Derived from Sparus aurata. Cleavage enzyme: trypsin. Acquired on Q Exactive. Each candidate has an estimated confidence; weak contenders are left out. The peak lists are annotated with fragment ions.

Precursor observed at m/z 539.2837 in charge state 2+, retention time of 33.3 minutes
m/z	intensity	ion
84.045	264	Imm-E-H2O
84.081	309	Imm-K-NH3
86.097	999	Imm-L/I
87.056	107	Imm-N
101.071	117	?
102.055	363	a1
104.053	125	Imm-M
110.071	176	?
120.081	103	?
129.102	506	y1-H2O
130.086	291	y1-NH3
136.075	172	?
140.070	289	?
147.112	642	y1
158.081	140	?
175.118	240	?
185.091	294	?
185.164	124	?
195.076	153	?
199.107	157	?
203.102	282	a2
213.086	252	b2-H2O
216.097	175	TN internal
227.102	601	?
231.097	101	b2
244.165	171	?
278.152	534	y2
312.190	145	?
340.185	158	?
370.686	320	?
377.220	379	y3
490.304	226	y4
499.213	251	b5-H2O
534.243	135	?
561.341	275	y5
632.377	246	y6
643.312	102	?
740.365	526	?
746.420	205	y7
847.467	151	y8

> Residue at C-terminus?
Lysine, K.

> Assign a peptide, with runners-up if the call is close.
1. ETTNAAIVMK (prob. 0.99)

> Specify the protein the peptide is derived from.
Glia maturation factor (gmfg, A0A671UPP9), residues 14 to 23.

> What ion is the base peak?
Ion: Imm-L/I. m/z: 86.097. Corresponds to the immonium ion of leucine or isoleucine.

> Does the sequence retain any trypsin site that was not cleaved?
Missed cleavages: none.

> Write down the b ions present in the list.
b2.